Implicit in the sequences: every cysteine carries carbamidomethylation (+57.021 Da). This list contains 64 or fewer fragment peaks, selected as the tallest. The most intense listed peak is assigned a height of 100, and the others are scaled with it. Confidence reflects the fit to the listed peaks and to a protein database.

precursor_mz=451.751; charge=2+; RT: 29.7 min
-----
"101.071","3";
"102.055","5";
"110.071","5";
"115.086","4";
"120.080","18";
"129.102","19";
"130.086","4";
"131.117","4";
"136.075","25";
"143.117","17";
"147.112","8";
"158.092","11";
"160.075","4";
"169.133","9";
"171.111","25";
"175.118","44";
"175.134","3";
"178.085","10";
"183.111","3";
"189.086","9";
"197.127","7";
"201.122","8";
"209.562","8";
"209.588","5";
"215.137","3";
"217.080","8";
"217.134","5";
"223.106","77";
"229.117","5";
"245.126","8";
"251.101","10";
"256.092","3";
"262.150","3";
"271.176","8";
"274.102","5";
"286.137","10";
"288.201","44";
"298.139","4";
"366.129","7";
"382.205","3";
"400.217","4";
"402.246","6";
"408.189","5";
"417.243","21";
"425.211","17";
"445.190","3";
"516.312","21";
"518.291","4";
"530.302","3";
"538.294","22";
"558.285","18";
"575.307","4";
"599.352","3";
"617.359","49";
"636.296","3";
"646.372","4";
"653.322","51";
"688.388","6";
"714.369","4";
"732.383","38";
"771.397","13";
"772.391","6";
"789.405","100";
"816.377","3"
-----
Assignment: LGDTVEIR
Confidence in the match: confident, 99%
Formula: C38H67N11O14
Monoisotopic mass: 901.4869 Da
Order not fixed by the main ion series: none
Interpreted peaks: y1 = 175.118 | y2 = 288.201 | y3 = 417.243 | y4 = 516.312 | y5 = 617.359 | y6 = 732.383 | y7 = 789.405 | b2 = 171.111 | b3 = 286.137 | y1-NH3 = 158.092 | y2-NH3 = 271.176 | y3-NH3 = 400.217 | y5-H2O = 599.352 | y6-H2O = 714.369 | y7-H2O = 771.397 | a2 = 143.117 | int TV-H2O = 183.111 | int DT-CO = 189.086 | int TV = 201.122 | int DT = 217.080 | int VE = 229.117 | int GDT-H2O = 256.092 | int GDT = 274.102 | int DTVE = 445.190 | E immonium = 102.055

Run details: Proteins were cut into peptides with trypsin. Acquisition instrument: Q Exactive HF-X.